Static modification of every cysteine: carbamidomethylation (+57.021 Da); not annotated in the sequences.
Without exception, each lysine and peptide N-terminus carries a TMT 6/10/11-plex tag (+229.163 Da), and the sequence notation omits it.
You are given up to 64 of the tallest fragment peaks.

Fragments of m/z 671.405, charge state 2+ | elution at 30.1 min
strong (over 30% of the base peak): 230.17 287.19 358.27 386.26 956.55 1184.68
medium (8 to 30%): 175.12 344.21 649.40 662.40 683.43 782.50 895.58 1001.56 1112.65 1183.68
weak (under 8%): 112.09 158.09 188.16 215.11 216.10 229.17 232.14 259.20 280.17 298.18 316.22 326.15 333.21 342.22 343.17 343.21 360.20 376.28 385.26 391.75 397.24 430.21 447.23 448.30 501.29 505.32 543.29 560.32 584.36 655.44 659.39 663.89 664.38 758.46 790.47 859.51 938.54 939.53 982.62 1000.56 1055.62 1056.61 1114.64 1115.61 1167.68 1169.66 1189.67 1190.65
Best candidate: GVPTVVISQGR (confidence 0.99)
PTMs: only the fixed ones | Elemental formula: C56[13C]4H105N16[15N]O17 | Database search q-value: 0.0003 | Protein: Dihydropyrimidinase-related protein 4 (Dpysl4, O35098) | Protein positions: 441-451
Annotation:
- 175.12: y1+ +R
- 232.14: y2+ +G
- 360.20: y3+ +Q
- 447.23: y4+ +S
- 560.32: y5+ +I
- 659.39: y6+ +V
- 758.46: y7+ +V
- 859.51: y8+ +T
- 956.55: y9+ +P
- 1055.62: y10+ +V
- 287.19: b1+ +G
- 386.26: b2+ +V
- 584.36: b4+ +PT
- 683.43: b5+ +V
- 782.50: b6+ +V
- 895.58: b7+ +I
- 982.62: b8+ +S
- 1167.68: b10+ +QG
- 158.09: y1-NH3+
- 215.11: y2-NH3+
- 343.17: y3-NH3+
- 430.21: y4-NH3+
- 543.29: y5-NH3+
- 938.54: y9-H2O+
- 939.53: y9-NH3+
- 259.20: a1+
- 358.27: a2+
- 655.44: a5+
- 662.40: precursor-H2O++
- 216.10: int. SQ
- 280.17: int. VPT-H2O
- 298.18: int. VPT
- 397.24: int. VPTV
- 112.09: immonium R-NH3
- 230.17: intact tag

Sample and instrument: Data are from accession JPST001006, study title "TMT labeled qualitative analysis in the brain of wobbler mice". Source organism: Mus musculus. The sample: material: brain; tmt mix: wobbler and wild type; fraction: 12. The digesting enzyme was trypsin. Analysis was carried out on Q Exactive.